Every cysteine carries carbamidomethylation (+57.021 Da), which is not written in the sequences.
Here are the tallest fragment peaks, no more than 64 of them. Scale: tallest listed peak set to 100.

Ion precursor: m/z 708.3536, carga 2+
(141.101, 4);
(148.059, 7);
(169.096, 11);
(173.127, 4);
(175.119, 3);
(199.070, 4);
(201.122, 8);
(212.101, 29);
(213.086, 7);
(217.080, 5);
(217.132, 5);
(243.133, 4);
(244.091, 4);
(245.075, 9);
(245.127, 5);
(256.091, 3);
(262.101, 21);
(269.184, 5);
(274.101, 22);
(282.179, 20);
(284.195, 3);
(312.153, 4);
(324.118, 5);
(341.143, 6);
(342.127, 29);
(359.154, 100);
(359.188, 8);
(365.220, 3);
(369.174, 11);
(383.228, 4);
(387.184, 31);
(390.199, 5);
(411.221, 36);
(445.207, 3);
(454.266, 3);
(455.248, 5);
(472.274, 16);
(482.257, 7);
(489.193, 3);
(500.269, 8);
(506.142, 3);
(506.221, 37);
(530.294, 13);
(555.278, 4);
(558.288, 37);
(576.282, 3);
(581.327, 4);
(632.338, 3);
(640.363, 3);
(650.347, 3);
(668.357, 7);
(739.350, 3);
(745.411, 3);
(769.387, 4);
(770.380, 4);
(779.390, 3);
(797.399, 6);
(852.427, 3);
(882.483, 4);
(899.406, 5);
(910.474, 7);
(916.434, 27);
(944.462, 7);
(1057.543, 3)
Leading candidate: ISEGLPALEFPNE
Confidence in the match: fairly high, 95%
Modifications: none | Formula: C64H98N14O22 | Precursor error: -3.8 ppm | Bond coverage: 8 of 12 | Protein: Complement component C9 (C9, P02748) | Residues: 546-558 | Measured neutral mass: 1414.693 Da | Peptide ends: one end was not made by the enzyme | Residues the ladder does not order: I1-S2, E3-G4, P6-A7, L8-E9
Annotation: internal PA-CO = 141.101 | y(1) = 148.059 | internal PA = 169.096 | a(2) = 173.127 | internal SE-H2O = 199.070 | b(2) = 201.122 | internal PN = 212.101 | internal SE = 217.080 | internal FP-CO = 217.132 | internal LE = 243.133 | y(2)-H2O = 244.091 | y(2)-NH3 = 245.075 | internal FP = 245.127 | internal SEG-H2O = 256.091 | y(2) = 262.101 | internal SEG = 274.101 | internal LPA = 282.179 | b(3)-H2O = 312.153 | y(3)-H2O = 341.143 | y(3)-NH3 = 342.127 | y(3) = 359.154 | a(4) = 359.188 | b(4)-H2O = 369.174 | b(4) = 387.184 | internal LEF = 390.199 | internal PALE = 411.221 | a(5) = 472.274 | b(5)-H2O = 482.257 | y(4)-NH3 = 489.193 | b(5) = 500.269 | y(4) = 506.221 | internal PALEF = 558.288 | a(7) = 640.363 | b(7)-H2O = 650.347 | b(7) = 668.357 | a(9) = 882.483 | y(8)-NH3 = 899.406 | b(9) = 910.474 | y(8) = 916.434 | b(10) = 1057.543

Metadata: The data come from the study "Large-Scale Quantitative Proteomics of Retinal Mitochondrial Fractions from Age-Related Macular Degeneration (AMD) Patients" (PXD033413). The material is from Homo sapiens. Protein cleavage by trypsin. The spectra were recorded on Orbitrap Fusion Lumos.